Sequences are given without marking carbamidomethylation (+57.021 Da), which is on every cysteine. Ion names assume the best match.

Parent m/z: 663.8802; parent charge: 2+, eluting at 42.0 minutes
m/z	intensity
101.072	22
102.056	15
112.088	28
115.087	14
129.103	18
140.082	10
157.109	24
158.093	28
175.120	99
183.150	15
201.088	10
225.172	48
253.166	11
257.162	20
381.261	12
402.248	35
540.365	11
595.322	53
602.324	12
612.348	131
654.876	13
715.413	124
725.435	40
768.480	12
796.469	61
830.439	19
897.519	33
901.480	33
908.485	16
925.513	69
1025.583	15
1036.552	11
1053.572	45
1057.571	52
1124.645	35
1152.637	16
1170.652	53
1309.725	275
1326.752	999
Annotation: 175.120 y1 +R, 402.248 y3 +QV, 602.324 y5 +AE, 715.413 y6 +I, 830.439 y7 +D, 901.480 y8 +A, 1057.571 y10 +GV, 1170.652 y11 +L, 612.348 b6, 725.435 b7 +I, 796.469 b8 +A, 925.513 b9 +E, 1053.572 b10 +Q, 1152.637 b11 +V, 157.109 y1-18, 158.093 y1-17, 257.162 y2-17, 253.166 b2-17, 595.322 b6-17, 908.485 b9-17, 1036.552 b10-17, 768.480 a8, 897.519 a9, 1025.583 a10, 1124.645 a11, 654.876 precursor-18(2+), 1326.752 precursor, 101.072 immonium Q, 102.056 immonium E, 112.088 immonium R-17
Suggested sequence: RLGVADIAEQVR
Assignment confidence: confident
Other possibilities: none in contention
Modifications: none | Theoretical neutral mass: 1325.7415 Da | Cleavages seen: 10 of 11 | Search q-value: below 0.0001

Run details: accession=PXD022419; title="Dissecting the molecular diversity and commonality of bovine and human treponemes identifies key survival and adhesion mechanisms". Experimental condition: material: cell pellet. The digestion used trypsin. The mass spectrometer used for acquisition was Q Exactive.